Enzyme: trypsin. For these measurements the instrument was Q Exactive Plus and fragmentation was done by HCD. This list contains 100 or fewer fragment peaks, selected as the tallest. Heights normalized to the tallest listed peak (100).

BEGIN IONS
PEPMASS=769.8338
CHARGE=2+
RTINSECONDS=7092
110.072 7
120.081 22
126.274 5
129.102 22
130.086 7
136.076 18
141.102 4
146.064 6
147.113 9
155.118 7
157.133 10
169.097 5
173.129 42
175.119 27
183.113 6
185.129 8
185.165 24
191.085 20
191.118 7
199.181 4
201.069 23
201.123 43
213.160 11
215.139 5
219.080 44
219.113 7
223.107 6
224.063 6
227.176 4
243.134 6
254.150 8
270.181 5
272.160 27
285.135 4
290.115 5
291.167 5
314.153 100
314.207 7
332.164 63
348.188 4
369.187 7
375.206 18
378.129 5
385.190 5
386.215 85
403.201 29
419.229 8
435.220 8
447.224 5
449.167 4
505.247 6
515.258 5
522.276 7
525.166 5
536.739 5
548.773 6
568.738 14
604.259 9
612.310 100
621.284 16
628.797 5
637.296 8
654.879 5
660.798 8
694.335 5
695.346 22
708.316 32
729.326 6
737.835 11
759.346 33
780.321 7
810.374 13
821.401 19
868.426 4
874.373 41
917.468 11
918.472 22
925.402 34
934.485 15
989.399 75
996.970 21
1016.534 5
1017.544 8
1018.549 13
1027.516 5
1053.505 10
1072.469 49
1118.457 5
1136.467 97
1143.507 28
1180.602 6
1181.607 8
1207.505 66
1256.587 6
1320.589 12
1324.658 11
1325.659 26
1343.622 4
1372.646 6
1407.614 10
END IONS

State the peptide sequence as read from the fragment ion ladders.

Since the precursor at m/z 769.8338 has charge 2+, its neutral mass is 1537.653 Da.

y series, reading in from the C-terminus, initial value water plus a proton (19.018):
y1 175.119: +156.101 = R
y3 386.215: +211.096 = a gap (could be N + P, in either order)
y4 515.258: +129.043 = E
y5 612.310: +97.052 = P
y6 759.346: +147.036 = M(+15.99)
y7 874.373: +115.027 = D
y8 989.399: +115.026 = D
y9 1136.467: +147.068 = F
y10 1207.505: +71.038 = A
y11 1320.589: +113.084 = L/I
y12 1407.614: +87.025 = S
Going from the last y ion to the whole peptide (MH+): 131.05 = M

The b series is read from the N-terminus and starts from a proton (1.007):
b2 219.080: +218.073 = a gap (could be A + M(+15.99), or M + S, in either order)
b3 332.164: +113.084 = L/I
b4 403.201: +71.037 = A
b ion 780.321: +377.120 = an unread stretch

Partial sequence: MSLAFDDM(ox)PE[211.096]R. Each L may be isoleucine.

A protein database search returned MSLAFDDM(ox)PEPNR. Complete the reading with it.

PN weighs 211.096, for the gap of 211.096.
Calculated mass 1537.654 Da; observed 1537.653 Da.

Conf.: 0.99
Peak identities:
y(1) 175.119
y(3) 386.215
y(4) 515.258
y(5) 612.310
y(6) 759.346
y(7) 874.373
y(8) 989.399
y(9) 1136.467
y(9) 2+ 568.738
y(10) 1207.505
y(10) 2+ 604.259
y(11) 1320.589
y(11) 2+ 660.798
y(12) 1407.614
b(2) 219.080
b(3) 332.164
b(4) 403.201
b(7) 780.321
y(3)-NH3 369.187
y(6)-CH4SO 695.346
y(7)-CH4SO 810.374
y(8)-CH4SO 925.402
y(9)-CH4SO 1072.469
y(9)-H2O 1118.457
y(9)-CH4SO 2+ 536.739
y(10)-CH4SO 1143.507
y(11)-CH4SO 1256.587
y(11)-CH4SO 2+ 628.797
y(12)-CH4SO 1343.622
b(2)-H2O 201.069
b(3)-H2O 314.153
b(4)-H2O 385.190
a(2) 191.085
a(4) 375.206
parent-CH4SO 2+ 737.835
int. LA-CO 157.133
int. SL-CO 173.129
int. SL-H2O 183.113
int. LA 185.129
int. AF-CO 191.118
int. SL 201.123
int. AF 219.113
int. SLA-H2O 254.150
int. SLA 272.160
int. FDD 378.129
int. SLAF 419.229
int. LAFD 447.224
int. AFDD 449.167
int. FDDM(ox) 525.166
imm(F) 120.081